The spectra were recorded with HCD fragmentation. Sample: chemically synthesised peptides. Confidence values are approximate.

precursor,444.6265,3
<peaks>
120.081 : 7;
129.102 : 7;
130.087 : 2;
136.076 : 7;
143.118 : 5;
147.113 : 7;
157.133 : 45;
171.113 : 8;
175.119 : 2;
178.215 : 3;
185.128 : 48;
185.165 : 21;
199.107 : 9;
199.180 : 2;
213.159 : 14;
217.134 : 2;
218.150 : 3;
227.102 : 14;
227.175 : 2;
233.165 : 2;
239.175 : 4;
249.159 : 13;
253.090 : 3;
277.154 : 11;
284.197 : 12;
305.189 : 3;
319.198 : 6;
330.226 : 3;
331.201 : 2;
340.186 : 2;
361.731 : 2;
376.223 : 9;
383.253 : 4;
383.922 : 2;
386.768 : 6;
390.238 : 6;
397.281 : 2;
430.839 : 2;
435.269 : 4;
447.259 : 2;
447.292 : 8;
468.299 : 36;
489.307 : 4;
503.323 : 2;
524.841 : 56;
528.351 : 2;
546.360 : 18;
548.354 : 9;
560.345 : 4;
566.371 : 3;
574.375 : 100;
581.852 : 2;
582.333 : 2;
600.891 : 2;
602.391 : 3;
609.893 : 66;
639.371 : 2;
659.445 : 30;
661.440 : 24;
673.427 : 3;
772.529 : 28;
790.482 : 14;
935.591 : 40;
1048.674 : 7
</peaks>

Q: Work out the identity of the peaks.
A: 147.11 y1 +K; 218.15 y2 +A; 319.20 y3 +T; 447.29 y4 +K; 546.36 y5 +V; 659.45 y6 +L; 330.23 y6++; 772.53 y7 +L; 386.77 y7++; 935.59 y8 +Y; 468.30 y8++; 1048.67 y9 +L; 524.84 y9++; 574.38 y10++ +V; 383.25 y10+++; 609.89 y11++ +A; 185.13 b2 +LA; 284.20 b3 +V; 397.28 b4 +L; 560.35 b5 +Y; 673.43 b6 +L; 129.10 y1-H2O; 130.09 y1-NH3; 528.35 y5-H2O; 600.89 y11-H2O++; 157.13 a2; 143.12 internal AV-CO; 171.11 internal AV; 185.17 internal VL-CO; 199.18 internal LL-CO; 213.16 internal VL; 227.18 internal LL; 249.16 internal LY-CO; 277.15 internal LY; 376.22 internal VLY; 390.24 internal LYL; 447.26 internal AVLY; 489.31 internal VLYL; 503.32 internal LYLL; 136.08 imm(Y)

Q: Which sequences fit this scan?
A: LAVLYLLVKTAK (confidence 0.99)